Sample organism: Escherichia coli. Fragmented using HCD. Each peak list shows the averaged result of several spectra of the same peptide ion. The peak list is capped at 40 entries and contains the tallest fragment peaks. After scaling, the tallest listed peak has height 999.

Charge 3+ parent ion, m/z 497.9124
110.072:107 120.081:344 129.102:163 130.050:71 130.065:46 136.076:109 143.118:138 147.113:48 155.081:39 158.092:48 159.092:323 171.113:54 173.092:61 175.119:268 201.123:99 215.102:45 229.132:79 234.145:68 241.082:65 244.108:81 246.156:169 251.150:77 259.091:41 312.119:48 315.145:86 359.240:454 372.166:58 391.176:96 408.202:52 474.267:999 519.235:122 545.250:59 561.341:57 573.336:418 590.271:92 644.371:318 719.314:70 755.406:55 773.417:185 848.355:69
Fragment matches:
- imm F, 120.081
- int. AV-CO, 143.118
- y1-NH3, 158.092
- imm W, 159.092
- int. AV, 171.113
- y1, 175.119
- int. VD, 215.102
- y2-NH3, 229.132
- int. EE-H2O, 241.082
- int. GW, 244.108
- y2, 246.156
- int. EE, 259.091
- int. WQ, 315.145
- y3, 359.240
- int. GWQ, 372.166
- b3, 391.176
- y4, 474.267
- b4, 519.235
- y5, 573.336
- b5, 590.271
- y6, 644.371
- b6, 719.314
- y7-H2O, 755.406
- y7, 773.417
- b7, 848.355
ID: FGWQAEEAVDIAR 0.99
PTMs: none
Calculated monoisotopic mass: 1490.7154 Da
Intensity explained: 81%
Cleavages seen: 10 of 12
Protein match: Cysteine desulfurase IscS (iscS, P0A6B7)
Location: 43-55
Species: Escherichia coli
Residues whose order the peaks leave open: F1-W3